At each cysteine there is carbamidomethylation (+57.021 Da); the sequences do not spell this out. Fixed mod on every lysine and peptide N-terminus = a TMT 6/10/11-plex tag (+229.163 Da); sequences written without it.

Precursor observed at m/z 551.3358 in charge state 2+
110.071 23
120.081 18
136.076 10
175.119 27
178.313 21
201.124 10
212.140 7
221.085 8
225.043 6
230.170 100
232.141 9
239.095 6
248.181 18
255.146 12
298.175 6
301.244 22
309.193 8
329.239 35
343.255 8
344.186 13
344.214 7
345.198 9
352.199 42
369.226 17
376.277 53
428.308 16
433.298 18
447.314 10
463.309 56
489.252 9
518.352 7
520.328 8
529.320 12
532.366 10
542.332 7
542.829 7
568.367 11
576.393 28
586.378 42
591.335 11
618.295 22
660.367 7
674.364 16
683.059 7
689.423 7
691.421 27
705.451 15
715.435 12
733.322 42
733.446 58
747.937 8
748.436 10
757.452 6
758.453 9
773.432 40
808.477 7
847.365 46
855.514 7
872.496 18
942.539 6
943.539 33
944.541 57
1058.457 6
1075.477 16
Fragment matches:
- imm. F, 120.081
- y1, 175.119
- whole tag, 230.170
- y2-NH3, 255.146
- a1, 301.244
- b1, 329.239
- y3-NH3, 352.199
- y3, 369.226
- b2, 428.308
- precursor-H2O++, 542.332
- precursor-H2O++ isotope, 542.829
- b4-H2O, 568.367
- b4, 586.378
- y6, 674.364
- a5, 705.451
- b5-H2O, 715.435
- b5, 733.446
- y7, 773.432
Possible peptides: {"VVGTFPPR": "high, 98%"}
Molecular formula: C49[13C]4H85N12[15N]O12
Mass error: +2.3 ppm
Bonds covered: 5 of 7
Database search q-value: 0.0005
Neutral mass: 1100.657 Da
Likely interfering peptide: DGSEDNLDLSK, charge 3, m/z 550.96; its peaks: y1 376.277, y2 463.309, b3 489.252, y3 576.393, b4 618.295, y4 691.421, b5 733.322, b6 847.365, b8 1075.477

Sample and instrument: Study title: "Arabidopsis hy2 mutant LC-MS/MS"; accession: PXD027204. Taxonomy: Arabidopsis thaliana. Digested with trypsin. These are HCD spectra acquired on Orbitrap Fusion Lumos.